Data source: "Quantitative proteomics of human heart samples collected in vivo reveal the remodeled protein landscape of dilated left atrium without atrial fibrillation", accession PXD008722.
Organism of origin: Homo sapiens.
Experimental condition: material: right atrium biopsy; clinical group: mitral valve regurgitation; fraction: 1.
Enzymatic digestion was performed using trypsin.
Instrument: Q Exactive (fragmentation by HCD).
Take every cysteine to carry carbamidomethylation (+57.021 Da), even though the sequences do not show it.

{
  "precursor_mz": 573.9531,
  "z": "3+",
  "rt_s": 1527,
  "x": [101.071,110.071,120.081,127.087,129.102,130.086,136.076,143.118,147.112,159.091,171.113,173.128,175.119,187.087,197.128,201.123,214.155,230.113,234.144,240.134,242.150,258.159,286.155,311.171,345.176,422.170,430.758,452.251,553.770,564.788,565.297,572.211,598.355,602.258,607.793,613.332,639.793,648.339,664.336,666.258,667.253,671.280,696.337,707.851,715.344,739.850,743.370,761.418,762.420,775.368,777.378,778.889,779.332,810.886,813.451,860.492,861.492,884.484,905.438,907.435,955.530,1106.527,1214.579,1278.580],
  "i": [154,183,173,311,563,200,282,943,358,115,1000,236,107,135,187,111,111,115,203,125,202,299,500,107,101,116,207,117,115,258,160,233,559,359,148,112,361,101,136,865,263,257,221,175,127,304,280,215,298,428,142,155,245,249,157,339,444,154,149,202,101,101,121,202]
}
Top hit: VAASIGN[Deamidated]AQKLPM[Oxidation]CDK - 0.95
Modifications: deamidation on N7 and oxidation on M13
Molecular formula: C71H122N20O25S2
Calculated mass: 1718.8331 Da
Precursor mass error: +2.5 ppm
Intensity explained: 53%
Protein match: PDZ and LIM domain protein 1 (PDLIM1, O00151)
Species: Homo sapiens
Neutral mass: 1718.837 Da
Stretches of unproven order: G6-N7, A8-Q9, K10-L11, P12-M13, C14-D15
Interpreted peaks: 147.112: y1+; 422.170: y3+; 666.258: y5+; 907.435: y7+; 1106.527: y9+; 553.770: y9++; 1278.580: y11+; 639.793: y11++; 696.337: y12++; 739.850: y13++; 775.368: y14++; 810.886: y15++; 171.113: b2+; 242.150: b3+; 129.102: y1-H2O+; 130.086: y1-NH3+; 602.258: y5-CH4SO+; 715.344: y6-CH4SO+; 1214.579: y11-CH4SO+; 607.793: y11-CH4SO++; 664.336: y12-CH4SO++; 707.851: y13-CH4SO++; 743.370: y14-CH4SO++; 778.889: y15-CH4SO++; 311.171: b4-H2O+; 143.118: a2+; 214.155: a3+; 230.113: internal AAS; 101.071: imm(Q)